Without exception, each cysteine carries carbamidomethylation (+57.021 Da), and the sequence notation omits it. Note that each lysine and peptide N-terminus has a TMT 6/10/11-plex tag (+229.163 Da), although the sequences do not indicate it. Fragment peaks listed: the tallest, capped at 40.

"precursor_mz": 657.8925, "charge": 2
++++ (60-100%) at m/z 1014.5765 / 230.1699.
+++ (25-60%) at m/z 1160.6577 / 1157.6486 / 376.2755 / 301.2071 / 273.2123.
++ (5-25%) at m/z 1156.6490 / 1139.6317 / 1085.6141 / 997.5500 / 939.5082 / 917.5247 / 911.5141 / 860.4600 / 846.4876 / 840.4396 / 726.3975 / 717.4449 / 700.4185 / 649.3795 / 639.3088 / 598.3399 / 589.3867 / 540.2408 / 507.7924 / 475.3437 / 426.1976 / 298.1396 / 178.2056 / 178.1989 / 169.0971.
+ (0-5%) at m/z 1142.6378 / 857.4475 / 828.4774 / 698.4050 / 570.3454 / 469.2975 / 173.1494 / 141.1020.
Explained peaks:
1014.5765,y7+
230.1699,cleaved tag
301.2071,b1+
376.2755,y1+
273.2123,a1+
589.3867,y3+
717.4449,y4+
840.4396,b6+
846.4876,y5+
475.3437,y2+
598.3399,b4+
726.3975,b5+
939.5082,b7+
917.5247,y6+
507.7924,y7++
911.5141,a7+
997.5500,y7-NH3+
639.3088,int. PAEQNV
169.0971,int. PA
426.1976,int. PAEQ
649.3795,parent-NH3++
298.1396,int. PAE
540.2408,int. PAEQN
700.4185,y4-NH3+
141.1020,int. PA-CO
469.2975,b3+
828.4774,y5-H2O+
698.4050,a5+
570.3454,a4+
Matches:
  APAEQNVK - secure, 99%
Mods: only the fixed ones
Molecular formula: C52[13C]8H101N13[15N]2O17
Calculated mass: 1313.7709 Da
Share of listed intensity explained: 76%
Backbone bonds with an ion: 7 of 7
Organism: Mus musculus
Residues whose order the peaks leave open: none

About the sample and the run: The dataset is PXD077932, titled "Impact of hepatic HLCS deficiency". organism=Mus musculus. Sample details: run type: fraction series; material: liver; genotype: Hlcs floxed; time: 24 h fasted; tmt mix: eGFP-injected control and iCre-injected Hlcs liver knockout; fraction: 15. Protease for the digest: trypsin. For these measurements the instrument was Orbitrap Fusion Lumos and fragmentation was done by HCD.